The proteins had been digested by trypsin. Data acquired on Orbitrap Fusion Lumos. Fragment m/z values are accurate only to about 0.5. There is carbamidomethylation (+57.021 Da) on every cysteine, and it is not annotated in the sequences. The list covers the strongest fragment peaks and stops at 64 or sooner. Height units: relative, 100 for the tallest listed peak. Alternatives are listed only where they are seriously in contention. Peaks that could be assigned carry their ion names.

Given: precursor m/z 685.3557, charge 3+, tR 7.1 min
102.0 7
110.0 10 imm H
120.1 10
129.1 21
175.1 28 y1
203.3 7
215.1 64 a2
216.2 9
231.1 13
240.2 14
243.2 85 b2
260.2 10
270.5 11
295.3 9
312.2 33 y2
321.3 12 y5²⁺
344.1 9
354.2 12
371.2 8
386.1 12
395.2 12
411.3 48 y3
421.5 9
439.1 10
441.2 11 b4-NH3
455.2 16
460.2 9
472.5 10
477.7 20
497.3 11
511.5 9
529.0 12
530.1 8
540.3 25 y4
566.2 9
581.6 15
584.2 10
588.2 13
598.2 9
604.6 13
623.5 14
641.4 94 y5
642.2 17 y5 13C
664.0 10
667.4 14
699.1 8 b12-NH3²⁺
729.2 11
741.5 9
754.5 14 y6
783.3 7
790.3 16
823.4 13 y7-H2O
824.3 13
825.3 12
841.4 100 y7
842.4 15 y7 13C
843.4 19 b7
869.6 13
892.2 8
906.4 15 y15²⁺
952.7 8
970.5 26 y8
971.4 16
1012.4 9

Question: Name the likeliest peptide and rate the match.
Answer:
  LETNQKEQIESLTEVHR (very high, 99%)

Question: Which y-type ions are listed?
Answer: y1, y2, y3, y4, y5, y6, y7, y8 and y15.

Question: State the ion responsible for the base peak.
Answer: For m/z 841.4, the assignment is y7: the last 7 residues (SLTEVHR), charge 1+.

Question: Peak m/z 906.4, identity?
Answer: m/z 906.4 is identified as y15²⁺, representing the last 15 residues (TNQKEQIESLTEVHR), charge 2+.

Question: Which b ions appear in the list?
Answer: b2 and b7.